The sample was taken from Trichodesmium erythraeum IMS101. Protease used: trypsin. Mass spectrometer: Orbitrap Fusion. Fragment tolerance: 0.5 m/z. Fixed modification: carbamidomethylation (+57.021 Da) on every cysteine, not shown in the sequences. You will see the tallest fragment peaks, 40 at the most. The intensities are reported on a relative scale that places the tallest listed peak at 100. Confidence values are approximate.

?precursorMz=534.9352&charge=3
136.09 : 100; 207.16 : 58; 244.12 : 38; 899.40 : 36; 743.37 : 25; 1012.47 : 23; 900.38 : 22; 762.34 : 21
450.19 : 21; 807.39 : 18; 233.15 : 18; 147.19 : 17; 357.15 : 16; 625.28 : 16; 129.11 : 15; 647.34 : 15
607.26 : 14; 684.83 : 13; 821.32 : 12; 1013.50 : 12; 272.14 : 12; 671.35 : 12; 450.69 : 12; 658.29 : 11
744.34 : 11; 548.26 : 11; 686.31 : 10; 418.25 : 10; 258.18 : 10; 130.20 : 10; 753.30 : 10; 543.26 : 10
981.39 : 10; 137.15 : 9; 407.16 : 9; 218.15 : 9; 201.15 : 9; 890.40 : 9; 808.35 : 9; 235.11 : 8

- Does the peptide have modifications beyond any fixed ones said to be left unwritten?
  Modifications to report: none.

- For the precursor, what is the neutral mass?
  Neutral mass: 1601.784 Da; formula: (m/z − 1.00728) × 3.

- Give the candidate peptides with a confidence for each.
  AYDQIIHDVCIQK, 99%

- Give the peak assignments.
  {"y1": 147.19, "y4": 548.26, "y5": 647.34, "y6": 762.34, "y7": 899.40, "y7^2+": 450.69, "y8": 1012.47, "y11^2+": 684.83, "b2": 235.11, "y1-H2O": 129.11, "b6-H2O": 686.31, "a2": 207.16, "Y immonium": 136.09, "y7 iso1": 900.38, "y8 iso1": 1013.50}

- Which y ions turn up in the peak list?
  y1, y4, y5, y6, y7, y8 and y11.

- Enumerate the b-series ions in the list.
  b2.

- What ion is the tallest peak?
  At m/z 136.09: Y immonium, corresponding to the immonium ion of tyrosine.